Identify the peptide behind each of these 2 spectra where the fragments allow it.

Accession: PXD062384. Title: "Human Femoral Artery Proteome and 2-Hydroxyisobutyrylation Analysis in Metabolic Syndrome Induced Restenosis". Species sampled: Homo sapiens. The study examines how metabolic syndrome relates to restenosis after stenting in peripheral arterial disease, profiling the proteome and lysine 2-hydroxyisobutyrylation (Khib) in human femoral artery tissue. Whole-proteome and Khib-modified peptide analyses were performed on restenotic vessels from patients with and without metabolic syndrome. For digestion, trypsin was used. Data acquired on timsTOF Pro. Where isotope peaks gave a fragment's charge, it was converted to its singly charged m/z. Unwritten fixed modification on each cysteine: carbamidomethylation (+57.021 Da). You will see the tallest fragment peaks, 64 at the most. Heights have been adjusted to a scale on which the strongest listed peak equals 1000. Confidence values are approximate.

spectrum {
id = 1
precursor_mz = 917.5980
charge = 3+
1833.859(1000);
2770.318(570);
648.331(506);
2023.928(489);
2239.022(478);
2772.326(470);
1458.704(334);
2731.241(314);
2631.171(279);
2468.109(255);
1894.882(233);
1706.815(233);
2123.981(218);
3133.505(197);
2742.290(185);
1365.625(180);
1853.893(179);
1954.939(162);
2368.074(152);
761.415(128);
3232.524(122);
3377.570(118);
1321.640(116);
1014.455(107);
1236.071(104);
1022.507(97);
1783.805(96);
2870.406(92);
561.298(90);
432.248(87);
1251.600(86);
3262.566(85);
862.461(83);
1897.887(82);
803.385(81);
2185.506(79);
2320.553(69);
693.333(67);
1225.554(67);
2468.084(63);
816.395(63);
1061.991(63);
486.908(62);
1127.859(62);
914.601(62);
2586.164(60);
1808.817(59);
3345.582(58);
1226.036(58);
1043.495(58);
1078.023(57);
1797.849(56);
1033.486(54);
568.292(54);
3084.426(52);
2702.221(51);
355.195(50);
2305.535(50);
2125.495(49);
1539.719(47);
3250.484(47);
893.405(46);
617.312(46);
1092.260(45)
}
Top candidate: no confident match

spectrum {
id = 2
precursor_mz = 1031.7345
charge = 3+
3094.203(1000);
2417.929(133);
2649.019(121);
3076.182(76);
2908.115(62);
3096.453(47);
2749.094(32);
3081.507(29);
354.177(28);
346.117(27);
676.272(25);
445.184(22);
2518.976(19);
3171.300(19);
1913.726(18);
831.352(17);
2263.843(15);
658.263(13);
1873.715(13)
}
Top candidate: GQCVNTP[Oxidation]GDFECKCDEGYESGFMMMK
Confidence: 0.35
Not ruled out: GQCVNTPGDFECKCDEGYESGFM[Oxidation]MMK (0.05); GQCVNTPGDFECKCDEGYESGFMM[Oxidation]MK (0.05); GQCVNTPGDFECKCDEGYESGFMMM[Oxidation]K (0.05); something else (0.50)
These differ only in where the modification sits.
Fragment ions, taking the likeliest candidate: 2649.02 [y22] | 2908.12 [y24] | 346.12 [b3] | 445.18 [b4] | 1913.73 [b16] | 831.35 [y7] | 2263.84 [y18]